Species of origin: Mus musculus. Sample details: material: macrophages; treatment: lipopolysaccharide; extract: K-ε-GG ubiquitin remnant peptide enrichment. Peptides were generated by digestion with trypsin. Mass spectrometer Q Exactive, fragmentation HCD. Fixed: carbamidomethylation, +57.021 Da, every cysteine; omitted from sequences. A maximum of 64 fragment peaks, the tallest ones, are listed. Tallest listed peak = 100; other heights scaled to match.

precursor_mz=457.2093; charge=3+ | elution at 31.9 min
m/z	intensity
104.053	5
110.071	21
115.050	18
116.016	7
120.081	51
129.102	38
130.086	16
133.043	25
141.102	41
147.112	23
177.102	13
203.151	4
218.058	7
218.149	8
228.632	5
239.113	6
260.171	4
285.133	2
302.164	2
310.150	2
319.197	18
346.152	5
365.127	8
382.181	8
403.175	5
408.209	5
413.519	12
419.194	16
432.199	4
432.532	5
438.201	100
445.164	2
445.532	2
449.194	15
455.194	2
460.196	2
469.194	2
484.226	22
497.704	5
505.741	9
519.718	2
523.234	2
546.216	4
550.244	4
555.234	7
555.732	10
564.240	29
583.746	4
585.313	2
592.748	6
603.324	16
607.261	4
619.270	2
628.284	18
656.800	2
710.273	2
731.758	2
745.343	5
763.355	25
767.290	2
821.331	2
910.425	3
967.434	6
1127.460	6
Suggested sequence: K[GG]CGFCFHTAK
Match probability: 99%
PTMs: a diglycine remnant of ubiquitin on K1; Molecular formula: C59H88N18O16S2; Calculated monoisotopic mass: 1368.6067 Da; Matched intensity: 54%; Backbone bonds with an ion: 9 of 9; Protein match: S-adenosylmethionine-dependent nucleotide dehydratase RSAD2 (Rsad2, Q8CBB9); Position in protein: 87-96; Species: Mus musculus; Precursor neutral mass: 1368.606 Da; Peptide ends: one end was not made by the enzyme; Order taken from the database: none
Fragment ions: imm(F) (120.081) | y1-18 (129.102) | y9^2+ (564.240) | y6 (763.355) | imm(C(cam)) (133.043) | y1 (147.112) | y8^2+ (484.226) | imm(H) (110.071) | y3 (319.197) | y1-17 (130.086) | y5 (603.324) | y9-17^2+ (555.732) | internal-CGF (365.127) | y6^2+ (382.181) | y2 (218.149) | internal-CG (218.058) | y9-18^2+ (555.234) | y8 (967.434) | internal-HT (239.113) | y4^2+ (228.632) | b2 (403.175) | y6-18 (745.343) | b4 (607.261) | a3 (432.199) | y7 (910.425) | internal-FH (285.133) | y5^2+ (302.164) | internal-CFH (445.164) | b3 (460.196) | b5 (767.290) | y5-18 (585.313) | internal-HTA (310.150)